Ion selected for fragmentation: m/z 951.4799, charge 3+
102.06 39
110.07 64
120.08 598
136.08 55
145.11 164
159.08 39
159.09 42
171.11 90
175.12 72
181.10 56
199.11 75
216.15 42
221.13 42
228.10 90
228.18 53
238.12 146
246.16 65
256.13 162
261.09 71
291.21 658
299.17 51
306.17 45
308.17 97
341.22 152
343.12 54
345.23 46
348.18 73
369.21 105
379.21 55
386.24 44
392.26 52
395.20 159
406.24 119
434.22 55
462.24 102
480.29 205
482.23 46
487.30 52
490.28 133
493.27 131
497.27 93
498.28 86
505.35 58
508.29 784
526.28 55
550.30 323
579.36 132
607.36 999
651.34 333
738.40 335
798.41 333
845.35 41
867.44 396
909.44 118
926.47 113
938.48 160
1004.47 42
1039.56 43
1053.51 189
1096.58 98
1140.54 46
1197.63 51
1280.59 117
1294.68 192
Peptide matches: {"(itraq4)-YSLVMEADSGTFLPTGLQFTGSDK(itraq4)": "99%"}
Mods: an iTRAQ 4-plex tag on the N-terminus and an iTRAQ 4-plex tag on K24
Elemental formula: C122[13C]6H198N28[15N]2O41S
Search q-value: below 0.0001
Species: Mus musculus
Precursor neutral mass: 2851.418 Da
Peak identities: 607.36 b4, 508.29 b3, 291.21 y1, 120.08 immonium F, 867.44 b6, 738.40 b5, 798.41 y6, 651.34 y5, 550.30 y4, 480.29 a3, 1294.68 y11, 1053.51 b8, 145.11 intact tag, 256.13 internal PTG, 938.48 b7, 395.20 b2, 238.12 internal PTG-H2O, 490.28 b3-H2O, 579.36 a4, 493.27 y3, 406.24 y2, 909.44 y7-NH3, 1280.59 b11-H2O, 926.47 y7, 369.21 internal LPTG, 1096.58 y9, 308.17 b1, 497.27 internal PTGLQ, 171.11 internal GL, 199.11 internal PT, 261.09 internal ME, 181.10 internal PT-H2O, 136.08 immonium Y, 1197.63 y10, 299.17 internal GLQ, 1140.54 b9, 1039.56 y8, 102.06 immonium E, 159.08 internal GT

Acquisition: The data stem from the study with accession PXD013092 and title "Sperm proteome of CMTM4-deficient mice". This one is from Mus musculus. Recorded for this sample: material: sperm; itraq mix: Cmtm4 knockout and wild type. Proteins were cut into peptides with trypsin. The data come from Q Exactive.